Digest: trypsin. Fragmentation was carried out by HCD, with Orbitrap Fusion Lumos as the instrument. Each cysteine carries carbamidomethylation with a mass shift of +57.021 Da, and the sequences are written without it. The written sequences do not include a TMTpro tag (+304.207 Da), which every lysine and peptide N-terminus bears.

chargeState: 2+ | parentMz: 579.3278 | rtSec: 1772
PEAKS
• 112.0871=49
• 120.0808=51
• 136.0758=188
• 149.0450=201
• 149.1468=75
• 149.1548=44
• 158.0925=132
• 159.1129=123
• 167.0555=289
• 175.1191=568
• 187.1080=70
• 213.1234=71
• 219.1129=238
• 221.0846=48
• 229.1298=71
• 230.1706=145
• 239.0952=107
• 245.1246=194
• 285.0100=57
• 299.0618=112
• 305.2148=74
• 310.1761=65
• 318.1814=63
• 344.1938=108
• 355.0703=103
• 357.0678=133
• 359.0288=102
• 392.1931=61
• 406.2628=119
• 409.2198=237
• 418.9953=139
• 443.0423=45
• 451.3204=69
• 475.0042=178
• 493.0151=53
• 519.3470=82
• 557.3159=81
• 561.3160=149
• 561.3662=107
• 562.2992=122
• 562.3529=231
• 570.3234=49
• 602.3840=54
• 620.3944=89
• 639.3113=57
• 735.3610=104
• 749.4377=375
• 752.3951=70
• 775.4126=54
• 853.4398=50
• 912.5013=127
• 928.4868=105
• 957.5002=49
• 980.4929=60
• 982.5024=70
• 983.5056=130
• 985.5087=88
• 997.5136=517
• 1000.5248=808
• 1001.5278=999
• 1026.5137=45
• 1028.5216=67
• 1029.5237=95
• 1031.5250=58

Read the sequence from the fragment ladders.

With a charge of 2+, the precursor at m/z 579.3278 amounts to 1156.641 Da as a neutral molecule.

y series, read from the C-terminus, starting from water plus a proton (19.018):
y1 175.1191: +156.1013 = R
y3 409.2198: +234.1007 = a gap consistent with A + Y, or F + S, or H + P
y5 639.3113: +230.0915 = a gap consistent with E + T, or M + V
y6 752.3951: +113.0838 = L/I
Beyond the last y ion, up to the whole peptide (MH+): 405.25 = T with the terminal +304.21

b ladder, starting at 1.007 for a proton, read from the N-terminus:
b1 406.2628: +405.2555 = T with the terminal +304.21
b2 519.3470: +113.0842 = L/I
b3 620.3944: +101.0474 = T
b4 749.4377: +129.0433 = E
b5 912.5013: +163.0636 = Y
The whole peptide (MH+ - H2O) lies 227.14 above the last b ion, matching a gap consistent with A + R, or L/I + N, or Q + V

Across the two ladders, b 912.5013 to the complement of y 175.1191: 71.04 = A

The peptide matched here is TITEYAR; its mass is calculated as 1156.641 Da. The ladders do not distinguish L from I.

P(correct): 99%
Assignments: imm(R-NH3) = 112.0871, imm(Y) = 136.0758, y1-NH3 = 158.0925, y1 = 175.1191, y2-NH3 = 229.1298, whole tag = 305.2148, y3-NH3 = 392.1931, b1 = 406.2628, y3 = 409.2198, b2 = 519.3470, parent-H2O^2+ = 570.3234, b3-H2O = 602.3840, b3 = 620.3944, y5 = 639.3113, y6-NH3 = 735.3610, b4 = 749.4377, y6 = 752.3951, b5 = 912.5013